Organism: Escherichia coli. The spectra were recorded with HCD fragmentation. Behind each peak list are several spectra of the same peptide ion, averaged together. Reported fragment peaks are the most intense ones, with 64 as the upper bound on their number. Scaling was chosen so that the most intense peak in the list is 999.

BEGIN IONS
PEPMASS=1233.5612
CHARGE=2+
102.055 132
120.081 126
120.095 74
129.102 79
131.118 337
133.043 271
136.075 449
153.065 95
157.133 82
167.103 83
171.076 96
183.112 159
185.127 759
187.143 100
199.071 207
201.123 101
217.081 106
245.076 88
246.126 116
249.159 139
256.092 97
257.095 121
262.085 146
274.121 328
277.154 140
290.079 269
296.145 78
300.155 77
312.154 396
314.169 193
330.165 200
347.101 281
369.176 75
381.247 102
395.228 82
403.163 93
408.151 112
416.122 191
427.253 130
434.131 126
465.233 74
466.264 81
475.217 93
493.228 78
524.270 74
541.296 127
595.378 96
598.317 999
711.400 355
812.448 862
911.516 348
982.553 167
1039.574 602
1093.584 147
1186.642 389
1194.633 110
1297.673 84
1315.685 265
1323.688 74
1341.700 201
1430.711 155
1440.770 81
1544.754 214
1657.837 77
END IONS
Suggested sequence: LC(cam)EGSC(cm)TLNDEFGAVTIGNIER(+10)
Chance of being right: 0.99
PTMs: carbamidomethylation on C2, carboxymethylation on C6 and a heavy SILAC label on R22
Elemental formula: C95[13C]6H162N24[15N]4O39S2
Share of listed intensity explained: 65%
Taxon: Escherichia coli
Order taken from the database: L1-C2, G4-T7
Fragment ions: Imm-E 102.06 | Imm-F 120.08 | Imm-C(cam) 133.04 | int(VT-H2O) 183.11 | y1+ 185.13 | int(VT) 201.12 | int(DE-CO) 217.08 | int(DE) 245.08 | a2+ 246.13 | int(C(cam)E-CO) 262.09 | b2+ 274.12 | int(C(cam)E) 290.08 | y2+ 314.17 | int(C(cam)EG) 347.10 | b3+ 403.16 | y3+ 427.25 | int(C(cam)EGS) 434.13 | y4-NH3+ 524.27 | y4+ 541.30 | y5+ 598.32 | y6+ 711.40 | y7+ 812.45 | y8+ 911.52 | y9+ 982.55 | y10+ 1039.57 | y11+ 1186.64 | y12-H2O+ 1297.67 | y12+ 1315.69 | y13+ 1430.71 | y14+ 1544.75 | y15+ 1657.84